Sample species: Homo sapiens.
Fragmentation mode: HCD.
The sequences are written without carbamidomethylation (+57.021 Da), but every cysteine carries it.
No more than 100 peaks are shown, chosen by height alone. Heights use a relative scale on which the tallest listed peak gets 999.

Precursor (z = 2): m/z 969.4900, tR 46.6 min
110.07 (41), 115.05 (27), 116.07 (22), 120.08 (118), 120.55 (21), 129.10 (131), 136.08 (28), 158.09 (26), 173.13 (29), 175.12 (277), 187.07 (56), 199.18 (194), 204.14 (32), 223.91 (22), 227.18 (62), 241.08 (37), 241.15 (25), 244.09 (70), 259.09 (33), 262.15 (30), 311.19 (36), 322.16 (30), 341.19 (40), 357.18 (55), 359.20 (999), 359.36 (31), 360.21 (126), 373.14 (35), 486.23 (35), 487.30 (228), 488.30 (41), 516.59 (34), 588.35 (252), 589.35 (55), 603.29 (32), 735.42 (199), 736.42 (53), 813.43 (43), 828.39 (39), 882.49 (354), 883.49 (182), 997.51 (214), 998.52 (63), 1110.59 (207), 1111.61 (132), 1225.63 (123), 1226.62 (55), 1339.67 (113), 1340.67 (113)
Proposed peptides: {"LLGGEENDLDFFTKPSR": "very high, 99%"}
Formula: C86H132N22O29
Calculated mass: 1936.9531 Da
Share of listed intensity explained: 87%
Cleavages seen: 12 of 16
Protein match: Kelch repeat and BTB domain-containing protein 4 (KBTBD4, Q9NVX7)
Location: 398-414
Precursor neutral mass: 1936.965 Da
Residues whose order the peaks leave open: G3-E6
Annotated peaks:
| m/z | ion |
|---|---|
| 359.20 | y3 |
| 882.49 | y7 |
| 175.12 | y1 |
| 588.35 | y5 |
| 487.30 | y4 |
| 997.51 | y8 |
| 1110.59 | y9 |
| 735.42 | y6 |
| 199.18 | a2 |
| 883.49 | y7 isotope |
| 1111.61 | y9 isotope |
| 360.21 | y3 isotope |
| 1225.63 | y10 |
| 120.08 | immonium F |
| 1340.67 | y11 isotope |
| 1339.67 | y11 |
| 244.09 | internal EN |
| 998.52 | y8 isotope |
| 227.18 | b2 |
| 187.07 | internal GE |
| 589.35 | y5 isotope |
| 357.18 | internal LGGE |
| 736.42 | y6 isotope |
| 488.30 | y4 isotope |
| 341.19 | y3-H2O |
| 241.08 | internal EE-H2O |
| 373.14 | internal EEN |
| 259.09 | internal EE |
| 262.15 | y2 |
| 115.05 | internal GG |
| 158.09 | y1-NH3 |